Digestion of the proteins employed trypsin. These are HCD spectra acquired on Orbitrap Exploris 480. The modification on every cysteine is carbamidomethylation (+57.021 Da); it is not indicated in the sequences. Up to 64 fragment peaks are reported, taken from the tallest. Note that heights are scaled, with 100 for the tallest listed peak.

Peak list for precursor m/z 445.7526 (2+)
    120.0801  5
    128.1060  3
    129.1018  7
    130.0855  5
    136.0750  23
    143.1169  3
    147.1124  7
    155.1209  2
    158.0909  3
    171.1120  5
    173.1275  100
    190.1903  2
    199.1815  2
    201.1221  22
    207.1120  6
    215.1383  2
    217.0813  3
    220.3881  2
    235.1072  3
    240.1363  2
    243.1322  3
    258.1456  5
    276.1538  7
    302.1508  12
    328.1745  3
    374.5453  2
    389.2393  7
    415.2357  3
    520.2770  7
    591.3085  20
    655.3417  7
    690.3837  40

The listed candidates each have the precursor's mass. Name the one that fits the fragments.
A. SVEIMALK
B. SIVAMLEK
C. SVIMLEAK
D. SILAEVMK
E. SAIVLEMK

B, i.e. SIVAMLEK. The counts of b and y ions that match are 1 for A, 7 for B, 2 for C, 3 for D and 2 for E.

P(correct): 0.99
Peak identities: 173.1275 is a2 | 690.3837 is y6 | 201.1221 is b2 | 591.3085 is y5 | 302.1508 is int. VAM | 276.1538 is y2 | 389.2393 is y3 | 520.2770 is y4 | 147.1124 is y1 | 129.1018 is y1-H2O | 258.1456 is y2-H2O | 171.1120 is int. VA | 130.0855 is y1-NH3 | 143.1169 is int. VA-CO | 243.1322 is int. LE | 415.2357 is int. IVAM | 215.1383 is int. LE-CO